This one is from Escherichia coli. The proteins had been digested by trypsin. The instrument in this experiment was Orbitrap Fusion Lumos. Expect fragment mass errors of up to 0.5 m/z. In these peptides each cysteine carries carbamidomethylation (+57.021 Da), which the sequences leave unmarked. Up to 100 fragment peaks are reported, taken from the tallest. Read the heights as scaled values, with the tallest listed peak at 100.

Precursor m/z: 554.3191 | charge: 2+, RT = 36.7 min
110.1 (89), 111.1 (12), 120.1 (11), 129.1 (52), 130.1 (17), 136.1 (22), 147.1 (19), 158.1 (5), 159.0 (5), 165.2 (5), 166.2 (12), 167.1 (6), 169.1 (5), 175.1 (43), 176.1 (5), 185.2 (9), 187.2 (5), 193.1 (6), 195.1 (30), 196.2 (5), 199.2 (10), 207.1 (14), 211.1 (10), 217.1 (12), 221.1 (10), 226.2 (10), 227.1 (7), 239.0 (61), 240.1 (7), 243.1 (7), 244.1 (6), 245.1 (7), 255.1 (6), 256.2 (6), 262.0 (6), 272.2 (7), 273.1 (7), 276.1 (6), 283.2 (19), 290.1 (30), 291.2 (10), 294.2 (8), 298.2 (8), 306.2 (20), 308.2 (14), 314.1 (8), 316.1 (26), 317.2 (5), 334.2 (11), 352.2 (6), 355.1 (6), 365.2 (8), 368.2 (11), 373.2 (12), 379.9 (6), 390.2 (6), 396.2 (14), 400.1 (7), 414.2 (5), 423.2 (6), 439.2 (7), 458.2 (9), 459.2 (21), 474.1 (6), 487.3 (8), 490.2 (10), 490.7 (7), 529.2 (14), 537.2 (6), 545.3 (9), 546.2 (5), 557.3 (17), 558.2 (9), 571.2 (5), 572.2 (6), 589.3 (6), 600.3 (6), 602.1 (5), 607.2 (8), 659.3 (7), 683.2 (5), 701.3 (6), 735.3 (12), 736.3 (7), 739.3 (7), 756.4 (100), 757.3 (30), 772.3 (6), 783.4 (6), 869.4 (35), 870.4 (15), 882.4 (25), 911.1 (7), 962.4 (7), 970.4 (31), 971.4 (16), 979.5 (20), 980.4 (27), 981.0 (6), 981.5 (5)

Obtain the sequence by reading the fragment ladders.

Precursor m/z = 554.3191, charge = 2+, neutral mass = 1106.624 Da.

From a start of water plus a proton (19.018), the y ions read from the C-terminal end:
y1 147.1: +128.1 = K/Q
y2 294.2: +147.1 = F
y3 365.2: +71.0 = A
y5 607.2: +242.0 = possibly E + L/I, or K/Q + N
y6 735.3: +128.1 = K/Q
y7 882.4: +147.1 = F
y8 979.5: +97.1 = P
Taking the last y ion from MH+ leaves 128.1 = K/Q

b series, N-terminal residue first, counted from a proton (1.007):
b2 226.2: +225.2 = possibly K/Q + P
b3 373.2: +147.0 = F

These steps get as far as (K/Q)PF(K/Q)<gap 242.0>AF(K/Q), leaving the gaps open.

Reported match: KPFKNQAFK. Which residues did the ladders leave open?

The gap of 242.0 is NQ, calculated 242.102.
The whole peptide comes to 1106.624 Da, against 1106.624 measured.

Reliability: very high, 99%
Peak labels: 147.1 is y1; 294.2 is y2; 365.2 is y3; 607.2 is y5; 735.3 is y6; 368.2 is y6++; 882.4 is y7; 979.5 is y8; 490.2 is y8++; 226.2 is b2; 373.2 is b3; 129.1 is y1-H2O; 276.1 is y2-H2O; 355.1 is b3-H2O; 545.3 is p-H2O++; 120.1 is imm. F; 736.3 is y6 isotope